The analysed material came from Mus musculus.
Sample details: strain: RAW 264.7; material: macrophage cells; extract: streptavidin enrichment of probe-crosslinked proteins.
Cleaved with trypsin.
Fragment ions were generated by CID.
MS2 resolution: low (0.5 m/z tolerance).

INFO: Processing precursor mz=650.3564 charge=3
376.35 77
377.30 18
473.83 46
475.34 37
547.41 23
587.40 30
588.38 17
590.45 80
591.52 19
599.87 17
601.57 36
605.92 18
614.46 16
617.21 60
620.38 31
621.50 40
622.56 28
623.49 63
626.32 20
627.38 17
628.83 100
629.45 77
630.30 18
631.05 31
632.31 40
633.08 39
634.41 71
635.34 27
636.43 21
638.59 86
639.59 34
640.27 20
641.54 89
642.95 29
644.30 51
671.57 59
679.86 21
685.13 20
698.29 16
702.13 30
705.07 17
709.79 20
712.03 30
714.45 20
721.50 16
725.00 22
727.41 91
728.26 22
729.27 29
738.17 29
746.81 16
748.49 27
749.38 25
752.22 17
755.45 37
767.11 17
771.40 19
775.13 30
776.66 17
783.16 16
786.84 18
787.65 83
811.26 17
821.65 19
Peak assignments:
376.35 → y1
475.34 → y2
590.45 → y3
776.66 → y5
601.57 → y10^2
702.13 → y12^2
811.26 → y14^2
547.41 → b5
634.41 → b6
748.49 → b7
587.40 → b12^2
631.05 → b13^2
738.17 → b15^2
787.65 → b16^2
377.30 → y1 13C
591.52 → y3 13C
635.34 → b6 13C
Ranking:
- SLQAFSNPSAGISVDVK[TMT6plex] (0.99)
Formula: C83[13C]4H142N21[15N]O28
Calculated monoisotopic mass: 1948.0468 Da
Error: +0.3 ppm
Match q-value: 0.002
Neutral mass: 1948.047 Da